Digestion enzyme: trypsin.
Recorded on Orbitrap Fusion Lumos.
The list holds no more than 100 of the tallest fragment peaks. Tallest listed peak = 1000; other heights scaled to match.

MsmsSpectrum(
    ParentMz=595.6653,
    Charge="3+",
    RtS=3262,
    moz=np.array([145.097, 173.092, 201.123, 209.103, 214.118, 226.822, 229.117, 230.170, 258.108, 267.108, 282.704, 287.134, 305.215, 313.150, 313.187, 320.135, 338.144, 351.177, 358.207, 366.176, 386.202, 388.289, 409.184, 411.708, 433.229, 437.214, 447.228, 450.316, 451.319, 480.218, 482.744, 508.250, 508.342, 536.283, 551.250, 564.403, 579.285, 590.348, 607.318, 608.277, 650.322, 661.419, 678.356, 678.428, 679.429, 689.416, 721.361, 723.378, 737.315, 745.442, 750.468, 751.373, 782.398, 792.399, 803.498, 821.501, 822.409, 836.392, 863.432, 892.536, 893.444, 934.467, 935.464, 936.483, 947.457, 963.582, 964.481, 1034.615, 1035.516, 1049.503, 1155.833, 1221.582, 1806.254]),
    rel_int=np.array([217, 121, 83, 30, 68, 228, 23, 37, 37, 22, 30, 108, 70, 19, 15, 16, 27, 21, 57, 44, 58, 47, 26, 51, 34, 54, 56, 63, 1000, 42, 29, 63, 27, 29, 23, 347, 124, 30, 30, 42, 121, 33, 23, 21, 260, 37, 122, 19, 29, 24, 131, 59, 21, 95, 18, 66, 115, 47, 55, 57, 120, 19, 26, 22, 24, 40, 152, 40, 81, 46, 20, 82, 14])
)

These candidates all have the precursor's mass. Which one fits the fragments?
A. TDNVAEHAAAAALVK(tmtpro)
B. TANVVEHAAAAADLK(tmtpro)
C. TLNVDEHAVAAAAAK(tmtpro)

B. Matching b and y ions: 1 for A, 21 for B and 1 for C.

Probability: 99%
Annotation: a2+ 145.097, b2+ 173.092, VE-CO internal 201.123, HA internal 209.103, NV internal 214.118, VE internal 229.117, AAD internal 258.108, EH internal 267.108, y2++ 282.704, b3+ 287.134, tag ion 305.215, NVV internal 313.187, EHA-H2O internal 320.135, EHA internal 338.144, HAAA internal 351.177, a4+ 358.207, VEH internal 366.176, b4+ 386.202, EHAA internal 409.184, b8++ 411.708, VEHA internal 437.214, b9++ 447.228, y1+ 451.319, b10++ 482.744, y2+ 564.403, y3-H2O+ 661.419, y3+ 679.429, a7+ 723.378, y4+ 750.468, b7+ 751.373, y5-H2O+ 803.498, y5+ 821.501, b8+ 822.409, y6+ 892.536, b9+ 893.444, a10+ 936.483, b10-NH3+ 947.457, y7+ 963.582, b10+ 964.481, y8+ 1034.615, b11+ 1035.516, b13+ 1221.582